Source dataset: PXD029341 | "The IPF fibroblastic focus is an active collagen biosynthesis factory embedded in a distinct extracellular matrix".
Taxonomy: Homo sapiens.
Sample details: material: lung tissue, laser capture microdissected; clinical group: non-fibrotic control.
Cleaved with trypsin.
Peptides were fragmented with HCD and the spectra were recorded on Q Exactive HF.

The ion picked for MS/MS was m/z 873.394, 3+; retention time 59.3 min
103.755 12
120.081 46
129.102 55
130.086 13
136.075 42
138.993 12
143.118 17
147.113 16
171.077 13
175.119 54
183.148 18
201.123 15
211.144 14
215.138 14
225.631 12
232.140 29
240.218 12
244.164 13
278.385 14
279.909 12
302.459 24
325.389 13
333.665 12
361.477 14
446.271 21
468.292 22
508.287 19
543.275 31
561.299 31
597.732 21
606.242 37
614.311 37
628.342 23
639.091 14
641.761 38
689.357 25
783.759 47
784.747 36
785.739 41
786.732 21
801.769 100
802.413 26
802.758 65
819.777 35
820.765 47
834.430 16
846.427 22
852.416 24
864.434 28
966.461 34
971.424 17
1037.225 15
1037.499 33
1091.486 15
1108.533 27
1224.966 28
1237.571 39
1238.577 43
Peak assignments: 120.081: F immonium; 136.075: Y immonium; 175.119: y(1); 232.140: y(2); 446.271: y(4); 561.299: y(5); 597.732: b(9)-NH3++; 606.242: b(9)++; 641.761: b(10)++; 689.357: y(6); 852.416: y(7); 966.461: y(8); 1037.499: y(9); 1108.533: y(10); 1237.571: y(11); 1238.577: y(11) isotope
Assignment: QMREM[Oxidation]EENFAVEAANYQDTIGR, 0.55; else QM[Oxidation]REMEENFAVEAANYQDTIGR, 0.45
These differ only in where the modification sits.
Source protein: Vimentin (VIM, P08670) | Species: Homo sapiens | Measured neutral mass: 2617.160 Da